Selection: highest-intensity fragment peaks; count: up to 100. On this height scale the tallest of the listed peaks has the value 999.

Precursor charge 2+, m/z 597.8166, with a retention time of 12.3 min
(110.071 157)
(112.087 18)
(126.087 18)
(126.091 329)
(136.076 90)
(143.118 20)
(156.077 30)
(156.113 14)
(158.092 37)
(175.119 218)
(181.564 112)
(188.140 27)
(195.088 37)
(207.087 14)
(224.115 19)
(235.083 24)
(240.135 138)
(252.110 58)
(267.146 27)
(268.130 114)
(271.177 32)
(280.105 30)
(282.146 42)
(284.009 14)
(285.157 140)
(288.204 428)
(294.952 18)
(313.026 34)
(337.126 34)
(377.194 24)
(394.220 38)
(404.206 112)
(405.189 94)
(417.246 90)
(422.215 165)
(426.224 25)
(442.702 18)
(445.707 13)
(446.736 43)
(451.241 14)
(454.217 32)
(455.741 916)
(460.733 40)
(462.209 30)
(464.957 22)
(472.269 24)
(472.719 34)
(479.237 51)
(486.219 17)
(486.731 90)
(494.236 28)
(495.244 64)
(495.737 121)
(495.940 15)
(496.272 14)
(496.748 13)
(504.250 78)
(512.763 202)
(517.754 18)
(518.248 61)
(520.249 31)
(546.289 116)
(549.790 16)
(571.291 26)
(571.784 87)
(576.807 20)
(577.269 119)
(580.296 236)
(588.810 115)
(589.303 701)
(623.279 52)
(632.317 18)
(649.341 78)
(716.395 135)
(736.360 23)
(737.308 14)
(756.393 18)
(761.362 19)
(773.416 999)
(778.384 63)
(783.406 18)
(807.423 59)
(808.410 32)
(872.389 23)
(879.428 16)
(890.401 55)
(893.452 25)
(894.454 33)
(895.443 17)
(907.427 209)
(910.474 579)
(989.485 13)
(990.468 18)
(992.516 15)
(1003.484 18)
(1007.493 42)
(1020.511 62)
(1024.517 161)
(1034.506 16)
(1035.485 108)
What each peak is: 175.119 [y1], 288.204 [y2], 417.246 [y3], 546.289 [y4], 716.395 [y5], 773.416 [y6], 910.474 [y7], 455.741 [y7(2+)], 1024.517 [y8], 512.763 [y8(2+)], 285.157 [b2], 422.215 [b3], 479.237 [b4], 649.341 [b5], 778.384 [b6], 907.427 [b7], 454.217 [b7(2+)], 1020.511 [b8], 158.092 [y1-NH3], 271.177 [y2-NH3], 756.393 [y6-NH3], 893.452 [y7-NH3], 446.736 [y7-H2O(2+)], 1007.493 [y8-NH3], 504.250 [y8-NH3(2+)], 267.146 [b2-H2O], 268.130 [b2-NH3], 404.206 [b3-H2O], 405.189 [b3-NH3], 462.209 [b4-NH3], 632.317 [b5-NH3], 761.362 [b6-NH3], 890.401 [b7-NH3], 445.707 [b7-NH3(2+)], 1003.484 [b8-NH3], 143.118 [a1], 394.220 [a3], 451.241 [a4], 879.428 [a7], 992.516 [a8], 588.810 [p-H2O(2+)], 589.303 [p-NH3(2+)], 195.088 [int(HG)], 224.115 [int(NH-CO)], 252.110 [int(NH)], 486.219 [int(GK(ac)EE)], 494.236 [int(HGK(ac)E)], 110.071 [immonium H], 112.087 [immonium R-NH3], 126.091 [immonium K(ac)-NH3]
Plausible peptides:
1. K(ac)NHGK(ac)EEIR (leaning)
2. (ac)-KNHGK(ac)EEIR (doubtful)
Protein: Ribonucleoside-diphosphate reductase large chain 1 (RNR1, P21524) | Taxon: Saccharomyces cerevisiae

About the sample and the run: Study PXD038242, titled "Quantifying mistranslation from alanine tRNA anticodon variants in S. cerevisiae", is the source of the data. Origin (species): Saccharomyces cerevisiae. enzyme=trypsin. Spectra were acquired by HCD fragmentation; the instrument was Orbitrap Eclipse.